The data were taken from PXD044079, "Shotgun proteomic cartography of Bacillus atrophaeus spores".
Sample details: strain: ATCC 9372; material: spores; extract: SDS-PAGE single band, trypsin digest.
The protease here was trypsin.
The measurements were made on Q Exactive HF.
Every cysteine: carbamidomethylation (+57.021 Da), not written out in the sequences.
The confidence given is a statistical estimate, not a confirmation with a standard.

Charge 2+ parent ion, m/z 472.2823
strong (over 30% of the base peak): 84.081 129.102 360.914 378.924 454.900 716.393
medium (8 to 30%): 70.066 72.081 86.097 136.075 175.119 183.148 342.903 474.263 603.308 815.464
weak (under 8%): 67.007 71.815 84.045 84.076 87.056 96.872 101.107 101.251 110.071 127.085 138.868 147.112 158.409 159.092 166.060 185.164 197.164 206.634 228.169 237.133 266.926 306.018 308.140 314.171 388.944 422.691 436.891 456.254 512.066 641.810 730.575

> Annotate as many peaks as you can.
- 175.12: y1 +R
- 474.26: y4 +AID
- 603.31: y5 +E
- 716.39: y6 +L
- 815.46: y7 +V
- 228.17: b2 +KV
- 456.25: y4-H2O
- 101.11: a1
- 314.17: int(LEA)
- 72.08: immonium V
- 84.05: immonium E-H2O
- 84.08: immonium K-NH3
- 86.10: immonium L/I

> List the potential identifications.
1. KVLEAIDR | 99%